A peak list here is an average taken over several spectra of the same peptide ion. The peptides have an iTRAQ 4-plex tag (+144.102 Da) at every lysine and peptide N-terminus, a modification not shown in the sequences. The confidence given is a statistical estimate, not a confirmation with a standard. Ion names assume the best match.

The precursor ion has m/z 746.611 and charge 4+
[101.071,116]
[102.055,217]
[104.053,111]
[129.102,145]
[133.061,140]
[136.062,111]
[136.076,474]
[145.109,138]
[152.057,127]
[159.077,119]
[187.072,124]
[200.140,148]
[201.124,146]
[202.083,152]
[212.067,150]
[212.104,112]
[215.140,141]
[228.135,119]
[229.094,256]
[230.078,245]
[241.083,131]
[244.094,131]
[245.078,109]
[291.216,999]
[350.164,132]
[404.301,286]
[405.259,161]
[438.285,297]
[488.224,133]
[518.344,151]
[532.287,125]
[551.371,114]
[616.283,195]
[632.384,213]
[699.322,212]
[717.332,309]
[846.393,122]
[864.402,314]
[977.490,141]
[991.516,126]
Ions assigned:
291.216,y1 +K
404.301,y2 +I
518.344,y3 +N
632.384,y4 +N
991.516,y7 +NNM
488.224,b3 +NND
616.283,b4 +Q
717.332,b5 +T
864.402,b6 +F
977.490,b7 +I
699.322,b5-H2O
846.393,b6-H2O
200.140,internal-NI-CO
201.124,internal-IS
202.083,internal-SN
228.135,internal-NI
229.094,internal-NN
230.078,internal-ND
244.094,internal-DQ
101.071,imm Q
104.053,imm M
145.109,whole tag
First choice: NNDQTFISNIDNINNMNNMNNIK
Match confidence: high, 90%
PTMs: only the fixed ones
Calculated monoisotopic mass: 2982.4167 Da
Cleavages seen: 10 of 22
Stretches of unproven order: N1-D3, S8-M16, N17-M19

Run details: Material from Plasmodium falciparum was analysed. The experiment used HCD for fragmentation.